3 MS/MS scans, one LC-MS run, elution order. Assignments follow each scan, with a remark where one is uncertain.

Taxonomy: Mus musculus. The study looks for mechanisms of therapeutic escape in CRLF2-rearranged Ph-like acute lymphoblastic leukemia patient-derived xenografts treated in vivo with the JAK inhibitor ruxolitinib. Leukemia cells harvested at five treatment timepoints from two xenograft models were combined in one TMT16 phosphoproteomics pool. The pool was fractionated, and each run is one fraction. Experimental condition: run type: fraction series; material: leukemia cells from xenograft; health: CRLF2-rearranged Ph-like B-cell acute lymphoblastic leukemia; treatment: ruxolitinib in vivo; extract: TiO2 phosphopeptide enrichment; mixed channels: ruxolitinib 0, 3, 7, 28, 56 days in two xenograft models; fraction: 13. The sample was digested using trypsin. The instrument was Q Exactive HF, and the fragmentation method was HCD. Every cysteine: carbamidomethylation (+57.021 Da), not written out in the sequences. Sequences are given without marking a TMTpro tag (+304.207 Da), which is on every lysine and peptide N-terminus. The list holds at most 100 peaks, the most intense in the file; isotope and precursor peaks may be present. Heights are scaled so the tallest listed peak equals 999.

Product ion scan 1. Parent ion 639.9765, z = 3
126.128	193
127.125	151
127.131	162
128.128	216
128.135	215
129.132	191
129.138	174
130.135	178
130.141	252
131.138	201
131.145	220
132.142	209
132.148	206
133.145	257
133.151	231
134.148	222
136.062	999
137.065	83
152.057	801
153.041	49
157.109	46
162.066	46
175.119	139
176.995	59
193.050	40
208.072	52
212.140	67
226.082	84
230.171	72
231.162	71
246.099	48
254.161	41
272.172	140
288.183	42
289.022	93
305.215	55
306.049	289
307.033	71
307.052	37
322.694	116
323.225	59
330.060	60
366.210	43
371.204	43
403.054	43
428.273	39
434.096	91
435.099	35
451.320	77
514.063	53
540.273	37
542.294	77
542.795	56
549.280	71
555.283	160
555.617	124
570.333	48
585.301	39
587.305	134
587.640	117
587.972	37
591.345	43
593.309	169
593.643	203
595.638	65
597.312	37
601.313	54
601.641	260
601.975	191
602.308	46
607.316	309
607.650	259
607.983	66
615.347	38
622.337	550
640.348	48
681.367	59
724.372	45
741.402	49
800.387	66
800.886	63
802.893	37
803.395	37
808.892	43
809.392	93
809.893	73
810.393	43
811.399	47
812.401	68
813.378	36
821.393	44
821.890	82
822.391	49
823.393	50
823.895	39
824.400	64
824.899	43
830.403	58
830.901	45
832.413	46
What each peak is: 175.119 y(1) +R; 272.172 y(2) +P; 428.273 y(3) +R; 741.402 y(6) +PSE; 371.204 y(6)++; 231.162 b(1)++ +R; 288.183 b(2)++ +N; 157.109 y(1)-H2O; 254.161 y(2)-H2O; 724.372 y(6)-NH3; 811.399 y(7)-NH3; 322.694 b(3)-H3PO4++; 366.210 b(4)-H3PO4++; 540.273 b(8)-H3PO4++; 607.316 prec-H3PO4+++; 305.215 whole tag; 126.128 reporter ion; 127.125 reporter ion; 127.131 reporter ion; 128.128 reporter ion; 128.135 reporter ion; 129.132 reporter ion; 129.138 reporter ion; 130.135 reporter ion; 130.141 reporter ion; 131.138 reporter ion; 131.145 reporter ion; 132.142 reporter ion; 132.148 reporter ion; 133.145 reporter ion; 133.151 reporter ion; 134.148 reporter ion; 607.650 prec-H3PO4+++ isotope; 607.983 prec-H3PO4+++ 2nd isotope
Best candidate: RNS[Phospho]SSSSSPSERPR (0.65); alternatively RNSS[Phospho]SSSSPSERPR (0.15); alternatively RNSSSSSS[Phospho]PSERPR (0.10)
These differ only in where the modification sits.

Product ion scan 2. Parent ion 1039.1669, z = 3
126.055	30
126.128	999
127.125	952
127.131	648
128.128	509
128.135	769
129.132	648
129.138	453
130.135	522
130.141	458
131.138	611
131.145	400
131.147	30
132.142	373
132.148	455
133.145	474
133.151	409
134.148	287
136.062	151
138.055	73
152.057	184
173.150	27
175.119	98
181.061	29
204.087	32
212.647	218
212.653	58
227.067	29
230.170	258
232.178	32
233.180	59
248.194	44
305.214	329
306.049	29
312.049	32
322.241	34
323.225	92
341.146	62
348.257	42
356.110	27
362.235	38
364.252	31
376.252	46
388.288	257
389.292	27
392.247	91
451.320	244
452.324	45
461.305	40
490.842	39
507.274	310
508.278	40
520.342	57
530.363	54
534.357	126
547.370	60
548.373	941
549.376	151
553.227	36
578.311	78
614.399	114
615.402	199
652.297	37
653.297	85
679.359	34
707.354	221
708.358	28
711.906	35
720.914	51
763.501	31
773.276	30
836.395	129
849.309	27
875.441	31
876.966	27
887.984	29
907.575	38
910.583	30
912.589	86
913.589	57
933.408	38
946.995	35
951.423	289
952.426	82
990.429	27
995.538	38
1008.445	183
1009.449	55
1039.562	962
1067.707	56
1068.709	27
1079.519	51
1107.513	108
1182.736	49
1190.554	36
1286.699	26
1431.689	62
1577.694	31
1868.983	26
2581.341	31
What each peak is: 451.320 y(1) +K; 548.373 y(2) +P; 490.842 y(3)++ +K; 1067.707 y(4) +S; 534.357 y(4)++; 1182.736 y(5) +D; 720.914 y(7)++ +EE; 392.247 b(1) +S; 507.274 b(2) +D; 578.311 b(3) +A; 707.354 b(4) +E; 836.395 b(5) +E; 951.423 b(6) +D; 1008.445 b(7) +G; 1107.513 b(8) +V; 530.363 y(2)-H2O; 711.906 y(7)-H2O++; 876.966 y(10)-H3PO4++; 933.408 b(6)-H2O; 990.429 b(7)-H2O; 1190.554 b(9)-H2O; 1577.694 b(13)-H3PO4; 364.252 a(1); 679.359 a(4); 1079.519 a(8); 520.342 int SK; 305.214 whole tag; 126.128 reporter ion; 127.125 reporter ion; 127.131 reporter ion; 128.128 reporter ion; 128.135 reporter ion; 129.132 reporter ion; 129.138 reporter ion; 130.135 reporter ion; 130.141 reporter ion; 131.138 reporter ion; 131.145 reporter ion; 131.147 reporter ion; 132.142 reporter ion; 132.148 reporter ion; 133.145 reporter ion; 133.151 reporter ion; 134.148 reporter ion; 452.324 y(1) isotope; 508.278 b(2) isotope; 549.376 y(2) isotope; 708.358 b(4) isotope; 952.426 b(6) isotope; 1009.449 b(7) isotope; 1068.709 y(4) isotope
Best candidate: SDAEEDGVTGS[Phospho]QDEEDSKPK (0.85); alternatively SDAEEDGVT[Phospho]GSQDEEDSKPK (0.10)
These differ only in where the modification sits.
PTMs: phosphorylation on S11

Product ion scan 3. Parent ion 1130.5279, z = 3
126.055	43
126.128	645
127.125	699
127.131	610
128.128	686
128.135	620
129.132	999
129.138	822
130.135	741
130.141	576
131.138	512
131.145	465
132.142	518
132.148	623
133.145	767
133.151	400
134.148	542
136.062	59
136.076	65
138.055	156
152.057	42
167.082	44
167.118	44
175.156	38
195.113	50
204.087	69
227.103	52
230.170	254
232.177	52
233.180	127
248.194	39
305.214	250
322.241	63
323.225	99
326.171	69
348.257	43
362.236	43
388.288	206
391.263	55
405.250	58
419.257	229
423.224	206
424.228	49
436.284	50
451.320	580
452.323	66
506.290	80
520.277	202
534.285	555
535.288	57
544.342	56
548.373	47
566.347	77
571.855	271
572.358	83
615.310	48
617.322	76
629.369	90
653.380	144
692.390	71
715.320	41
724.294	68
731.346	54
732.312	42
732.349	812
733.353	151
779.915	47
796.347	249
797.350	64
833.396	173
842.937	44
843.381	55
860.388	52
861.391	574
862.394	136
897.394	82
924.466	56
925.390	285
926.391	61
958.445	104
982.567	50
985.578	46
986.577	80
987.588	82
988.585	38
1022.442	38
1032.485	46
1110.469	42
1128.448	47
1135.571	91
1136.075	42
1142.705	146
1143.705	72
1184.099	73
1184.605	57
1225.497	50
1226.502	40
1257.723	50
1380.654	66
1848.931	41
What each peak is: 451.320 y(1) +K; 566.347 y(2) +D; 653.380 y(3) +S; 1142.705 y(5) +GK; 571.855 y(5)++; 1257.723 y(6) +D; 629.369 y(6)++; 779.915 y(9)++ +GED; 419.257 b(1) +N; 534.285 b(2) +D; 796.347 b(4) +M[Oxidation]D; 925.390 b(5) +E; 1022.442 b(6) +P; 842.937 y(11)-H3PO4++; 924.466 y(12)-H3PO4++; 1135.571 y(16)-H3PO4++; 1184.099 y(17)-H3PO4++; 617.322 b(3)-CH4SO; 732.349 b(4)-CH4SO; 861.391 b(5)-CH4SO; 958.445 b(6)-CH4SO; 1380.654 b(10)-CH4SO; 391.263 a(1); 506.290 a(2); 897.394 a(5); 326.171 int PLD; 405.250 int PPPL; 423.224 int PPLD; 520.277 int PPPLD; 692.390 int DGKS; 136.076 Y immonium; 305.214 whole tag; 126.128 reporter ion; 127.125 reporter ion; 127.131 reporter ion; 128.128 reporter ion; 128.135 reporter ion; 129.132 reporter ion; 129.138 reporter ion; 130.135 reporter ion; 130.141 reporter ion; 131.138 reporter ion; 131.145 reporter ion; 132.142 reporter ion; 132.148 reporter ion; 133.145 reporter ion; 133.151 reporter ion; 134.148 reporter ion; 424.228 int PPLD isotope; 452.323 y(1) isotope; 535.288 b(2) isotope; 572.358 y(5)++ isotope; 733.353 b(4)-CH4SO isotope; 797.350 b(4) isotope; 862.394 b(5)-CH4SO isotope; 926.391 b(5) isotope; 1136.075 y(16)-H3PO4++ isotope; 1143.705 y(5) isotope; 1184.605 y(17)-H3PO4++ isotope
Best candidate: NDM[Oxidation]DEPPPLDYGS[Phospho]GEDDGKSDK (0.99)
PTMs: oxidation on M3 and phosphorylation on S13